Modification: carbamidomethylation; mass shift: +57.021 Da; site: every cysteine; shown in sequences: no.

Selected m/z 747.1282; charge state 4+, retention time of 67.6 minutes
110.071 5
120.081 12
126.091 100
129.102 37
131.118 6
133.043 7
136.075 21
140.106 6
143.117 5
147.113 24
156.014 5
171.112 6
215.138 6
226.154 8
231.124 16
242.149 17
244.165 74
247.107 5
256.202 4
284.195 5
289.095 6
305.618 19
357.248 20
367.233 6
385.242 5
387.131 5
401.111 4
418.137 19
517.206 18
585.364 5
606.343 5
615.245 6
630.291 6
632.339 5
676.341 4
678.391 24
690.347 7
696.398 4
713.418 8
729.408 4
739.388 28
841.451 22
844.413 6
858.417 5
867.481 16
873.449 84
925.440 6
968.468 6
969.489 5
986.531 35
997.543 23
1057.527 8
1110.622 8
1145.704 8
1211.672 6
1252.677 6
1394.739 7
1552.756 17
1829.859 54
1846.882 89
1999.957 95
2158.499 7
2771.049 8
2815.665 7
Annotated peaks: 147.113 = y1, 244.165 = y2, 357.248 = y3, 585.364 = y5, 713.418 = y6, 873.449 = y7, 986.531 = y8, 242.149 = b2, 739.388 = b6, 867.481 = b7, 1552.756 = b13, 858.417 = b14^2, 1829.859 = b15, 1999.957 = b16, 129.102 = y1-H2O, 226.154 = y2-H2O, 696.398 = y6-NH3, 1252.677 = y10-H2O, 256.202 = internal K[Acetyl]I-CO, 284.195 = internal K[Acetyl]I, 289.095 = internal CQ, 387.131 = internal PEC, 418.137 = internal CQE, 517.206 = internal CQEV, 615.245 = internal PECLD, 110.071 = imm H, 120.081 = imm F, 126.091 = imm K(ac)-NH3, 133.043 = imm C(cam), 136.075 = imm Y, 143.117 = imm K(ac)
Peptide: LQFHNVKPECLDAYNK[Acetyl]ICQEVLPK [almost certain]
Molecular formula: C133H209N35O39S2 | Error: -1.7 ppm | Backbone bonds with an ion: 13 of 23 | Protein match: Protein NipSnap homolog 2 (Nipsnap2, O55126) | Position in protein: 71-94 | Species: Mus musculus | Measured neutral mass: 2984.484 Da

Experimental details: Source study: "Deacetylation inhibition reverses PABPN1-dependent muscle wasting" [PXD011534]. This one is from Mus musculus. Muscle protein reduced (DTT), alkylated (IAA), trypsin-digested; acetyl-lysine peptides enriched with PTMScan immunoaffinity beads, C18 cleanup; one-hour gradient on Q Exactive HF, technical duplicates. Experimental condition: genotype: PABPN1 knockdown (shRNA); extract: acetyl-lysine peptide enrichment. The proteins had been digested by trypsin.